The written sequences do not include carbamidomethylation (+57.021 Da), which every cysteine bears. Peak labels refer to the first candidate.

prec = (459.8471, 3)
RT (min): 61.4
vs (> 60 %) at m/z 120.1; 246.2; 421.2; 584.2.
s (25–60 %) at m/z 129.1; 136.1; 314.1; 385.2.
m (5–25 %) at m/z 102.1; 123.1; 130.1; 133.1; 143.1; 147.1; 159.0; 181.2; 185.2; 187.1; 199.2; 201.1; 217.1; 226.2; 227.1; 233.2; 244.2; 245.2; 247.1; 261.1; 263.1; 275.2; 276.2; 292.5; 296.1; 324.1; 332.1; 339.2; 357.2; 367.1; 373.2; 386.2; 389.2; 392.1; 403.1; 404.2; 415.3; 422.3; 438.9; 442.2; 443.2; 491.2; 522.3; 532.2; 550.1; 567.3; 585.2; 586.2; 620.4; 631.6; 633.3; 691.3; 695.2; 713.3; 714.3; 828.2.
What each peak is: {"y1 +K": 147.1, "y2 +N": 261.1, "y3 +C": 421.2, "y4 +Y": 584.2, "y5 +E": 713.3, "y5++": 357.2, "y6 +D": 828.2, "b2++ +ED": 123.1, "b3 +S": 332.1, "b4 +A": 403.1, "y1-H2O": 129.1, "b3-H2O": 314.1, "b4-H2O": 385.2, "b5-H2O": 532.2, "b6-H2O++": 324.1, "a1": 102.1, "a2": 217.1, "F immonium": 120.1, "Y immonium": 136.1, "b4-H2O iso1": 386.2, "y3 iso1": 422.3, "y4 iso1": 585.2, "y5 iso1": 714.3}
Sequence: EDSAFDEYCNK
Estimated confidence: 99%
Formula: C57H80N14O24S | Monoisotopic mass: 1376.5191 Da | Explained intensity: 51% | Cleavages seen: 9 of 10 | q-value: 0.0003 | Measured neutral mass: 1376.519 Da | Residues whose order the peaks leave open: E1-D2

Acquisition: Protease for the digest: trypsin. Fragmented by HCD. Fragments were measured at unit resolution, so match them within 0.5 m/z.